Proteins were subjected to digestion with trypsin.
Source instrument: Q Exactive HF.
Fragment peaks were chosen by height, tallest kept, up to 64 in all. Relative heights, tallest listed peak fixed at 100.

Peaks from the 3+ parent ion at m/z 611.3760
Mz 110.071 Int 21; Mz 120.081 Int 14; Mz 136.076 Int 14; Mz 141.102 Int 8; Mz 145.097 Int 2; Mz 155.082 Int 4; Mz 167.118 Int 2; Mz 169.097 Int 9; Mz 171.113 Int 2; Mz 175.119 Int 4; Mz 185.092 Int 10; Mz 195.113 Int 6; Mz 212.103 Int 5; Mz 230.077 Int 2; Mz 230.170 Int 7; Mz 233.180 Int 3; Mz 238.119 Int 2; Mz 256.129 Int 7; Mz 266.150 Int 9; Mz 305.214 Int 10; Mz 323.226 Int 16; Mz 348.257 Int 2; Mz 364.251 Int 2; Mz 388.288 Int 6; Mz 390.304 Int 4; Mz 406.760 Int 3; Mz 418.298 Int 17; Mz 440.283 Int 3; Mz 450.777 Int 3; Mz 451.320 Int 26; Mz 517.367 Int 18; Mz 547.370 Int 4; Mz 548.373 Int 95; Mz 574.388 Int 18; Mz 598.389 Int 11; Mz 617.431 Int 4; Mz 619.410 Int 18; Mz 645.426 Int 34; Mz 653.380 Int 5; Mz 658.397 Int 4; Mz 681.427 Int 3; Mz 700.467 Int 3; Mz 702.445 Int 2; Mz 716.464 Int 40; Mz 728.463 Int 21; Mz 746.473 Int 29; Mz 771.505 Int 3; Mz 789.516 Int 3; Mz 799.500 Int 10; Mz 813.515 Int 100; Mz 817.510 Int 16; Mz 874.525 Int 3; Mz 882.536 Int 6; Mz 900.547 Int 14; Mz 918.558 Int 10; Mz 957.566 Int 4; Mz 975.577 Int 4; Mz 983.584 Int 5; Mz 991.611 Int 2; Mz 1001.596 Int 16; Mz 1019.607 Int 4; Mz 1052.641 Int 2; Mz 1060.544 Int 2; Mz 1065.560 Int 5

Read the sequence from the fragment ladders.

The precursor appears at m/z 611.3760 with charge 3+; its neutral mass is 1831.106 Da.

y series | from C-terminus | start H2O + H+ (19.018):
y1 451.320: +432.302 = K(+304.21)
y2 548.373: +97.053 = P
y3 619.410: +71.037 = A
y4 716.464: +97.054 = P
y5 813.515: +97.051 = P
Delta mass, final y ion to intact peptide (MH+): 1018.60 = a gap that this step does not resolve

Beginning at a proton (1.007), read the b ions from the N-terminus:
b1 418.298: +417.291 = L/I with the terminal +304.21
b2 517.367: +99.069 = V
b3 574.388: +57.021 = G
b4 645.426: +71.038 = A
b5 746.473: +101.047 = T
b6 817.510: +71.037 = A
b7 918.558: +101.048 = T
b8 1019.607: +101.049 = T

The match is [TMTpro]-LVGATATTPPAPK[TMTpro] (calculated mass 1831.106 Da). The steps do not tell L from I, so the letters chosen there are not shown by the ladders.

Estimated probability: 99%
Ions assigned: 451.32: y1, 548.37: y2, 619.41: y3, 716.46: y4, 813.52: y5, 418.30: b1, 517.37: b2, 574.39: b3, 645.43: b4, 746.47: b5, 817.51: b6, 918.56: b7, 1019.61: b8, 728.46: b5-18, 799.50: b6-18, 900.55: b7-18, 1001.60: b8-18, 390.30: a1, 617.43: a4, 789.52: a6, 991.61: a8, 141.10: internal-PA-28, 167.12: internal-PP-28, 169.10: internal-PA, 195.11: internal-PP, 266.15: internal-PPA, 305.21: tag ion